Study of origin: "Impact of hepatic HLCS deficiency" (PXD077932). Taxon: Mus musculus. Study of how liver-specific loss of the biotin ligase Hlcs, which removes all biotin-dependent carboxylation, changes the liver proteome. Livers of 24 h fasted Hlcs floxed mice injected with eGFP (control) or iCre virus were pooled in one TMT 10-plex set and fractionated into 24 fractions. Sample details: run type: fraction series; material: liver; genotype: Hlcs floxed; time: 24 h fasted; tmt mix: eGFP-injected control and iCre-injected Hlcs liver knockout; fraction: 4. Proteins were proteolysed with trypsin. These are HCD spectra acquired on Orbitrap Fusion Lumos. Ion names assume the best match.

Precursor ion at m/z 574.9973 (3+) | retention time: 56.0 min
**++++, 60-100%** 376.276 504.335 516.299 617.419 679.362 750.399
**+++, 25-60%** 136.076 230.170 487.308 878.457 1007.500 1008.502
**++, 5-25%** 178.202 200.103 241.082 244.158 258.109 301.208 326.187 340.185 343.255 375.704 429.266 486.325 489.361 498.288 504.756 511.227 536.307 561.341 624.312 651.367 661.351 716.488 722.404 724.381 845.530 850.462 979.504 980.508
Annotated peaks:
mz,ion
136.076,Imm-Y
200.103,int(AQ)
230.170,intact tag
244.158,y2-NH3²⁺
258.109,int(QE)
301.208,b1
376.276,y1
429.266,b2
486.325,y2-H2O
487.308,y2-NH3
498.288,b3-H2O
504.335,y2
516.299,b3
617.419,y3
651.367,a4
661.351,b4-H2O
679.362,b4
716.488,y4
722.404,a5
750.399,b5
845.530,y5
850.462,a6
878.457,b6
979.504,a7
980.508,a7 isotope
1007.500,b7
Proposed sequence: [TMT6plex]-AQSYAQEVLQK[TMT6plex]
Probability: 0.99
Chemical formula: C71[13C]8H129N17[15N]2O23
Error: -1.0 ppm
Matched intensity: 83%
Source protein: Lactosylceramide alpha-2,3-sialyltransferase (St3gal5, O88829)
Location: 107-117
Taxon: Mus musculus